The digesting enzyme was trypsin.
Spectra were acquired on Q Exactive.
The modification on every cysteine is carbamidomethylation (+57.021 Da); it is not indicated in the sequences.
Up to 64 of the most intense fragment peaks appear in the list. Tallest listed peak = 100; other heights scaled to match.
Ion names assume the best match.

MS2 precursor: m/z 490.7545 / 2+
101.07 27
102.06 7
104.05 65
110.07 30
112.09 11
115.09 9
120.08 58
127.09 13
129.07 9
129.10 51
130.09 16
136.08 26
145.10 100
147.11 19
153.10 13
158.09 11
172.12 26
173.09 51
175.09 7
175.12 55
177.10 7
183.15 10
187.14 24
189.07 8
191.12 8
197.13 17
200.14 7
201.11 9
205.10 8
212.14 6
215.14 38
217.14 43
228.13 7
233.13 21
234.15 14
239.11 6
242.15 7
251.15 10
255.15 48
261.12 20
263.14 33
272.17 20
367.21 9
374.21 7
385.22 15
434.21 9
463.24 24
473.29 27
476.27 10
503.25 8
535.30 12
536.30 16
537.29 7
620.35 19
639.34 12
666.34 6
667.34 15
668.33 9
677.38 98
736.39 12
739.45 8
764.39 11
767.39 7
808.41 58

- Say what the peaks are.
  y1	175.12
y4	473.29
y5	620.35
y6	677.38
y7	808.41
b2	173.09
y1-NH3	158.09
y3-NH3	385.22
a2	145.10
GF-CO internal	177.10
MG internal	189.07
NL-CO internal	200.14
GF internal	205.10
NL internal	228.13
imm M	104.05
imm R-NH3	112.09
imm F	120.08

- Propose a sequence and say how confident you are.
  TAMGFANLR
Confidence: firm, 99%
Also possible: none in contention

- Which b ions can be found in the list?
  b2.

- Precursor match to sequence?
  The error is +3.6 ppm relative to the theoretical m/z of 490.7527.

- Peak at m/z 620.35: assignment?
  At m/z 620.35: y5, corresponding to the last 5 residues (FANLR), charge 1+.

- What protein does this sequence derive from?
  Methylenetetrahydrofolate reductase 2 (NCU09545, Q7S2B6), residues 27 to 35.